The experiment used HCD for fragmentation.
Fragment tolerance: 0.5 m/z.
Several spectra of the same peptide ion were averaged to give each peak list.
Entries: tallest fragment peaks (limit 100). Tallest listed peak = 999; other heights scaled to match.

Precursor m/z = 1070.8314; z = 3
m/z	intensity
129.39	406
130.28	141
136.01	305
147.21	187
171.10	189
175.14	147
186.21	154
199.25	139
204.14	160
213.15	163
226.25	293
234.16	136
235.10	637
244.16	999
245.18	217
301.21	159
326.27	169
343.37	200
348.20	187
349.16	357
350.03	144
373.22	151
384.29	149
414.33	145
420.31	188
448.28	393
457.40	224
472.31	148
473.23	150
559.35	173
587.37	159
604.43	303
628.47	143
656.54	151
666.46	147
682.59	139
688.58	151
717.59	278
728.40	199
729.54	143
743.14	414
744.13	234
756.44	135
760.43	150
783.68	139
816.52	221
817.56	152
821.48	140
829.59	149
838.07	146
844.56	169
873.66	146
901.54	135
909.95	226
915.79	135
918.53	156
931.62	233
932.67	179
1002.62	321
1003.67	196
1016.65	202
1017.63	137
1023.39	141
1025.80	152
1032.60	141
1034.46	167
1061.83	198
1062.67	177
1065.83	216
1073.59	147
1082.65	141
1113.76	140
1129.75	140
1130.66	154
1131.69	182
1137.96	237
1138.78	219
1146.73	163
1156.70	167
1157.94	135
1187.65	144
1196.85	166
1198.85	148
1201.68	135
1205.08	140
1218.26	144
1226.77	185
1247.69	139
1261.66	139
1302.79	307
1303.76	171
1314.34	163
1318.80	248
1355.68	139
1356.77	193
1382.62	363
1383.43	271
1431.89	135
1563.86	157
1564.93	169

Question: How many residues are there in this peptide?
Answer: 28 residues.

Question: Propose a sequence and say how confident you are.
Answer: M[Oxidation]SNVENEVQTHAYQNFGDQADVLFNVPK, very strong

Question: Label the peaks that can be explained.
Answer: 136.01 [immonium Y]; 147.21 [y1]; 226.25 [y2-H2O]; 235.10 [b2]; 244.16 [y2]; 326.27 [y3-NH3]; 343.37 [y3]; 349.16 [b3]; 420.31 [a4]; 448.28 [b4]; 457.40 [y4]; 587.37 [y5-NH3]; 604.43 [y5]; 717.59 [y6]; 760.43 [b13++]; 816.52 [y7]; 931.62 [y8]; 1002.62 [y9]; 1003.67 [y9 iso1]; 1082.65 [y19++]; 1130.66 [y10]; 1146.73 [y20++]; 1247.69 [b22++]; 1302.79 [y12]; 1303.76 [y12 iso1]; 1356.77 [b12]; 1382.62 [y24++]; 1431.89 [y25++ or y13-H2O]; 1563.86 [y14]; 1564.93 [y14 iso1]

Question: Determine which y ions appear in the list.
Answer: y1, y2, y3, y4, y5, y6, y7, y8, y9, y10, y12, y14, y19, y20 and y24.

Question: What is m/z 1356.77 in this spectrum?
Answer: The signal at m/z 1356.77 is annotated b12: the first 12 residues (MSNVENEVQTHA), charge 1+.